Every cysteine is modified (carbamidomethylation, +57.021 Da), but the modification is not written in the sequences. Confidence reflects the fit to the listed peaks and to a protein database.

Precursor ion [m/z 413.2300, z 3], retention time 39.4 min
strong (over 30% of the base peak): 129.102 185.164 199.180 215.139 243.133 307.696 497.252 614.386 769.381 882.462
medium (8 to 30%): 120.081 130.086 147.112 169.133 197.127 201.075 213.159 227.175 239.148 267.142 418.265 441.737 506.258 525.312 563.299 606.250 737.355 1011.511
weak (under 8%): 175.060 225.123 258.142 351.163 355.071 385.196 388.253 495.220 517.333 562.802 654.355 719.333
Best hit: ILELDEHLQK [0.99]
Modified residues: none; Formula: C55H92N14O18; Theoretical neutral mass: 1236.6714 Da; Precursor error: -2.6 ppm; Explained intensity: 40%; Cleavages seen: 8 of 9; From protein: Serine/threonine-protein phosphatase 4 catalytic subunit (PPP4C, P60510); Species: Homo sapiens; Neutral mass: 1236.668 Da
Peak identities: y1 +K at 147.112, y3 +LQ at 388.253, y4 +H at 525.312, y5 +E at 654.355, y6 +D at 769.381, y6++ at 385.196, y7 +L at 882.462, y7++ at 441.737, y8 +E at 1011.511, y8++ at 506.258, y9++ +L at 562.802, b2 +IL at 227.175, y1-H2O at 129.102, y1-NH3 at 130.086, y2-NH3 at 258.142, y8-H2O++ at 497.252, a2 at 199.180, internal LDEH at 495.220

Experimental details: The origin of the sample is Homo sapiens. For these spectra the fragmentation method was HCD.